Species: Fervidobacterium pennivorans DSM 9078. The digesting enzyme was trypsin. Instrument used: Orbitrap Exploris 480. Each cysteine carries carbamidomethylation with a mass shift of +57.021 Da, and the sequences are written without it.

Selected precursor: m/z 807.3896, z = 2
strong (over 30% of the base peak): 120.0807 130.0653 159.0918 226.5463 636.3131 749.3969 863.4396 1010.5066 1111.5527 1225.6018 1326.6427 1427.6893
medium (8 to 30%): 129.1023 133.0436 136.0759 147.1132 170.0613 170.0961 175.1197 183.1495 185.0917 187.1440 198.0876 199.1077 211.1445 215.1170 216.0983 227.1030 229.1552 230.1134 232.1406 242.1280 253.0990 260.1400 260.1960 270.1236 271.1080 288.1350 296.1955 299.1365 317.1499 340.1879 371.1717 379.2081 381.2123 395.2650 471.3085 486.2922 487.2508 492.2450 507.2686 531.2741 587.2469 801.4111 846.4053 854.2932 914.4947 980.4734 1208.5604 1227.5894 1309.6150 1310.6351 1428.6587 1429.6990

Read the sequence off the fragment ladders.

The precursor at m/z 807.3896 with charge 2+ has a neutral mass of 1612.765 Da.

y series, C-terminal residue first, counted from water plus a proton (19.018):
y1 175.1197: +156.1019 = R
y2 232.1406: +57.0209 = G
y3 379.2081: +147.0675 = F
y4 507.2686: +128.0605 = Q
y5 636.3131: +129.0445 = E
y6 749.3969: +113.0838 = L/I
y7 863.4396: +114.0427 = N
y8 1010.5066: +147.0670 = F
y9 1111.5527: +101.0461 = T
y10 1225.6018: +114.0491 = N
y11 1326.6427: +101.0409 = T
y12 1427.6893: +101.0466 = T
End of the y ladder to MH+: 186.08 = W

The peptide in the match is WTTNTFNIEQFGR, at 1612.763 Da by calculation. The steps do not tell L from I, so the letters chosen there are not shown by the ladders.

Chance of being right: 99%
What each peak is: 175.1197 (y1+) | 232.1406 (y2+) | 379.2081 (y3+) | 507.2686 (y4+) | 636.3131 (y5+) | 749.3969 (y6+) | 863.4396 (y7+) | 1010.5066 (y8+) | 1111.5527 (y9+) | 1225.6018 (y10+) | 1326.6427 (y11+) | 1427.6893 (y12+) | 288.1350 (b2+) | 215.1170 (y2-NH3+) | 846.4053 (y7-NH3+) | 1208.5604 (y10-NH3+) | 1309.6150 (y11-NH3+) | 270.1236 (b2-H2O+) | 371.1717 (b3-H2O+) | 587.2469 (b5-NH3+) | 260.1400 (a2+) | 198.0876 (int(TN-H2O)) | 216.0983 (int(TN)) | 120.0807 (imm F) | 159.0918 (imm W)